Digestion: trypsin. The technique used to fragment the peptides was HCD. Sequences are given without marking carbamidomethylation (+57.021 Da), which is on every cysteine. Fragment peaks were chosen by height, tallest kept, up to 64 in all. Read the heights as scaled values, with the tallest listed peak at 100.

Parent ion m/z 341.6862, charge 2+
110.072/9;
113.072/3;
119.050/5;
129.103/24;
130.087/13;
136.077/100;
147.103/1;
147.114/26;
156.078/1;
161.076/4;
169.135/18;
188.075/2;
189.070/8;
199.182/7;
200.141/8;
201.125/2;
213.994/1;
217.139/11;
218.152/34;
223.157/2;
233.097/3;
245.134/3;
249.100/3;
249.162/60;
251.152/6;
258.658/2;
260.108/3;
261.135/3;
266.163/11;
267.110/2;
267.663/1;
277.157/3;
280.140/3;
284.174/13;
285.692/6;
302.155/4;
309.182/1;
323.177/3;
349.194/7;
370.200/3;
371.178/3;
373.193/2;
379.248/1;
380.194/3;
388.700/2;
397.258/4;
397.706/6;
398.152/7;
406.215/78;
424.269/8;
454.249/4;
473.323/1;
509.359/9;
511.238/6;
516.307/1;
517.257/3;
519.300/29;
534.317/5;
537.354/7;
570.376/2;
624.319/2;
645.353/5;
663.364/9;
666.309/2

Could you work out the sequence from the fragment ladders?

Neutral mass 681.358 Da (precursor m/z 341.6862, 2+).

y series from the C-terminal end, starting value H2O + H+ (19.018):
y1 147.114: +128.096 = K
y2 218.152: +71.038 = A
y3 349.194: +131.042 = M
y4 406.215: +57.021 = G
y5 519.300: +113.085 = L/I
From the end of the y ladder to the whole peptide (MH+): 163.07 = Y

The peptide that matches is YIGMAK, with a calculated mass of 681.352 Da. The ladders do not distinguish L from I.

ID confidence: near certain
Peak assignments: 129.10 is y(1)-H2O; 130.09 is y(1)-NH3; 136.08 is Imm-Y; 147.11 is y(1); 161.08 is internal-GM-CO; 189.07 is internal-GM; 200.14 is y(2)-H2O; 201.13 is y(2)-NH3; 218.15 is y(2); 249.16 is a(2); 260.11 is internal-GMA; 277.16 is b(2); 302.16 is internal-IGM; 349.19 is y(3); 373.19 is internal-IGMA; 406.22 is y(4); 519.30 is y(5)